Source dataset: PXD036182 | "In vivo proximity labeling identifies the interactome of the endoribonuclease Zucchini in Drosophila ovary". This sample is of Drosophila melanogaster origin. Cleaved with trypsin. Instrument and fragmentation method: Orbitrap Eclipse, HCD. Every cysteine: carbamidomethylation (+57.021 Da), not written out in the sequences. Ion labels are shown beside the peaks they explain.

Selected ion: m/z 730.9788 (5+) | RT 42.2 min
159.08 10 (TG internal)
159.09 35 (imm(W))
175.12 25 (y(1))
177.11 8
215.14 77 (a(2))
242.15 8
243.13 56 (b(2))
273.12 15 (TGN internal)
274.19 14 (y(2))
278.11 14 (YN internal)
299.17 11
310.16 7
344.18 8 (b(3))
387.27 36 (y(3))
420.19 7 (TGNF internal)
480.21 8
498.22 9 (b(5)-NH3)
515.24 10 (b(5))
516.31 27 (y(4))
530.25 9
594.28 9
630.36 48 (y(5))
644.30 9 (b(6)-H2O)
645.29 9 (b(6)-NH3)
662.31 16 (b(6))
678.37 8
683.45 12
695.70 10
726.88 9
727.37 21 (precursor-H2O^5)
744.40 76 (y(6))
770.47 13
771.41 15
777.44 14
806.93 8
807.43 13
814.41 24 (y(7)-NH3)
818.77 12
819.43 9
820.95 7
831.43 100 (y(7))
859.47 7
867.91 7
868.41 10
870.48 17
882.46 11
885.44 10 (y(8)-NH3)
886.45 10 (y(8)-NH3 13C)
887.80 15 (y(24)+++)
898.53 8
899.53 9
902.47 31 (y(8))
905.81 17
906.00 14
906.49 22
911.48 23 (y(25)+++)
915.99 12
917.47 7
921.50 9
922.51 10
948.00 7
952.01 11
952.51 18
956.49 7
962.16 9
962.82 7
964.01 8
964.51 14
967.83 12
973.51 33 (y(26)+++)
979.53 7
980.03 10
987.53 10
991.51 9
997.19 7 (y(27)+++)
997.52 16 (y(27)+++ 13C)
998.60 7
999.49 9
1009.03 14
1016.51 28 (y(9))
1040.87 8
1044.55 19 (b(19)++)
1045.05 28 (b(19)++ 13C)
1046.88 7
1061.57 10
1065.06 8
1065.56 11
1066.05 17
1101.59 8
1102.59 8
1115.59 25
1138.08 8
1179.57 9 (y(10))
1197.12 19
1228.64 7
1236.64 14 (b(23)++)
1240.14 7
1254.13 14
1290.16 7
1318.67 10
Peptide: LETGNFAWASEGVARKTRIADVVYNASNNELVR (confidence 99%)
Modifications: none; Formula: C159H252N48O51; Theoretical neutral mass: 3649.8601 Da; Error: -0.7 ppm; Share of listed intensity explained: 57%; Bonds covered: 18 of 32; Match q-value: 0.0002; Source protein: Small ribosomal subunit protein eS8 (RpS8, Q8MLY8); Position in protein: 60-92; Protein's organism: Drosophila melanogaster; Measured neutral mass: 3649.858 Da